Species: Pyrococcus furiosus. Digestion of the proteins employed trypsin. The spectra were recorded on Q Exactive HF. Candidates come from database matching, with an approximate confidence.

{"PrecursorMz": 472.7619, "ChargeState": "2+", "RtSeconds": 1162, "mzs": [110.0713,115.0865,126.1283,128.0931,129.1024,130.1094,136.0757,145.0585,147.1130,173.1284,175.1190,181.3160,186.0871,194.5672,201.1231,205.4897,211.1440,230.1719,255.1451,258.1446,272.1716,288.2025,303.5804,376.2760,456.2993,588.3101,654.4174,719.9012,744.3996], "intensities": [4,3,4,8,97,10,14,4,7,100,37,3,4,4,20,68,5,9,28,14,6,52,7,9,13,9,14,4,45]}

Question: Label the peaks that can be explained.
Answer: 175.1190 -> y1 +R, 288.2025 -> y2 +I, 588.3101 -> y5 +QGD, 744.3996 -> y7 +GV, 201.1231 -> b2 +TV, 258.1446 -> b3 +G, 173.1284 -> a2, 186.0871 -> internal QG

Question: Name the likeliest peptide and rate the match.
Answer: TVGVQGDIR
Estimated probability: 0.99
Other possibilities: nothing close

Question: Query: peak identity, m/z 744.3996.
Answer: m/z: 744.3996 | Ion: y7 | Description: the last 7 residues (GVQGDIR), charge 1+